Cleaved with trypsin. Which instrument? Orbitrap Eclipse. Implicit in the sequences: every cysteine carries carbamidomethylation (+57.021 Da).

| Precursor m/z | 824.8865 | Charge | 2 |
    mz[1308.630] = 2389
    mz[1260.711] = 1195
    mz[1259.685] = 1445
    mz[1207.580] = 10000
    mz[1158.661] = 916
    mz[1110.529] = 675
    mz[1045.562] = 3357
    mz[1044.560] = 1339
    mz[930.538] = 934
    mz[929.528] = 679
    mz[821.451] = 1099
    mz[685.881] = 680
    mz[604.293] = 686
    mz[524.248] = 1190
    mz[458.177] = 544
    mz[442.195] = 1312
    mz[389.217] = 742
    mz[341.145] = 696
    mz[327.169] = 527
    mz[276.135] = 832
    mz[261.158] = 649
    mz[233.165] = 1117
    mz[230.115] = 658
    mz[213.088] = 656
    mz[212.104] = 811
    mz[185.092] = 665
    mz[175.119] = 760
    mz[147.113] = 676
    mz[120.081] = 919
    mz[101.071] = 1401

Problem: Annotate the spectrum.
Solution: 175.119 is y1 | 524.248 is y4 | 821.451 is y7 | 1110.529 is y9 | 1207.580 is y10 | 604.293 is y10++ | 1308.630 is y11 | 213.088 is b2 | 341.145 is b3 | 442.195 is b4 | 185.092 is a2 | 212.104 is int. QT-H2O | 230.115 is int. QT | 327.169 is int. PQT | 101.071 is immonium Q | 120.081 is immonium F

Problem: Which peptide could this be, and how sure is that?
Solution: DPQTPCEALLSFDR, probability 0.99

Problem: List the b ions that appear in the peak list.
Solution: b2, b3 and b4.

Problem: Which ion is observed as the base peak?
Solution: For m/z 1207.580, the assignment is y10: the last 10 residues (PCEALLSFDR), charge 1+.

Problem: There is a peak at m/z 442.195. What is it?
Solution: The peak at m/z 442.195 is the ion b4, which here means the first 4 residues (DPQT), charge 1+.